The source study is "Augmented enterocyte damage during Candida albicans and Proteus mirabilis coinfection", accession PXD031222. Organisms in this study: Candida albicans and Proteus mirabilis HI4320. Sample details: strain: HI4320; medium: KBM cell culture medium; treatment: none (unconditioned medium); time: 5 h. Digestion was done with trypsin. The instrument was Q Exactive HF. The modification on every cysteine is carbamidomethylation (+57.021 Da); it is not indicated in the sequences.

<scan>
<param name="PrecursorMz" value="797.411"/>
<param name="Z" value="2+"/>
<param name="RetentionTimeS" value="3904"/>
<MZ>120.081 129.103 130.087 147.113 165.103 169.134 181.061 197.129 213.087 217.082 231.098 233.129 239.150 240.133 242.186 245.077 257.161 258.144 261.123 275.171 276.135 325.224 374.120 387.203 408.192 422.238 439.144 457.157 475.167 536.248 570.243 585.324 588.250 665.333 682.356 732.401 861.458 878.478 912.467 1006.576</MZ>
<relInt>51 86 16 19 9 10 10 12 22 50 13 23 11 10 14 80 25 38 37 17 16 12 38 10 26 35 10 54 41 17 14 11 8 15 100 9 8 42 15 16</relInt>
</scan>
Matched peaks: 120.081 -> Imm-F, 129.103 -> y1-18, 130.087 -> y1-17, 147.113 -> y1, 169.134 -> internal PV-28, 197.129 -> internal PV, 213.087 -> internal ET-18, 217.082 -> a2, 231.098 -> internal ET, 233.129 -> internal PY-28, 242.186 -> internal LK, 245.077 -> b2, 257.161 -> y2-18, 258.144 -> y2-17, 261.123 -> internal PY, 275.171 -> y2, 276.135 -> internal FQ, 325.224 -> internal KPV, 374.120 -> b3, 408.192 -> internal PYF, 422.238 -> y3, 457.157 -> b4-18, 475.167 -> b4, 536.248 -> internal PYFQ, 570.243 -> b5-18, 588.250 -> b5, 665.333 -> y5-17, 682.356 -> y5, 861.458 -> y7-17, 878.478 -> y7, 912.467 -> b8, 1006.576 -> y8
Interpretation: DEETLKPVPYFQK (prob. 99%)
Elemental formula: C74H112N16O23
Bonds covered: 9 of 12
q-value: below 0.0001
Species: Proteus mirabilis